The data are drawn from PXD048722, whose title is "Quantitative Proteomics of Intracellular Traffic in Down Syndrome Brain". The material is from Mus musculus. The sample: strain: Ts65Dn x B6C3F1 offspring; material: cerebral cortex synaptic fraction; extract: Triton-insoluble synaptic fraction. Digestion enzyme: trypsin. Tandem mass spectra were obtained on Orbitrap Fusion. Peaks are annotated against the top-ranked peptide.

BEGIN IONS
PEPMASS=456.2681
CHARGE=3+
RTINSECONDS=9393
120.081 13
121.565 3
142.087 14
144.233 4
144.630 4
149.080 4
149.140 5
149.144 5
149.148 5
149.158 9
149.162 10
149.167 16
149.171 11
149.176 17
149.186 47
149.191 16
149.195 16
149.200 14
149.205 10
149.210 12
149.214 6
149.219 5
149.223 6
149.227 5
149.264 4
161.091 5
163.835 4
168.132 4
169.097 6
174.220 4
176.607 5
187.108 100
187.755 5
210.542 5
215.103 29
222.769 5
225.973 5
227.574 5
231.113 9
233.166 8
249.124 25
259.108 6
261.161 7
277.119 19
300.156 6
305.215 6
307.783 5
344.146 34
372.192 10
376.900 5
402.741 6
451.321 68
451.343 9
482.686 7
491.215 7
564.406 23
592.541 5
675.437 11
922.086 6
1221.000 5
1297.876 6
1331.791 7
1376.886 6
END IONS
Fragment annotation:
ion	m/z
y1	451.321
y2	564.406
b2	215.103
b3	344.146
b4	491.215
y3-NH3	675.437
a2	187.108
imm. F	120.081
intact tag	305.215
Peptide: DVEFLAQLK(tmtpro) (99%)
Precursor error: -0.3 ppm; Intensity explained: 39%; Bond coverage: 5 of 8; Measured neutral mass: 1365.782 Da; Order not shown by the fragments: D1-V2, L5-Q7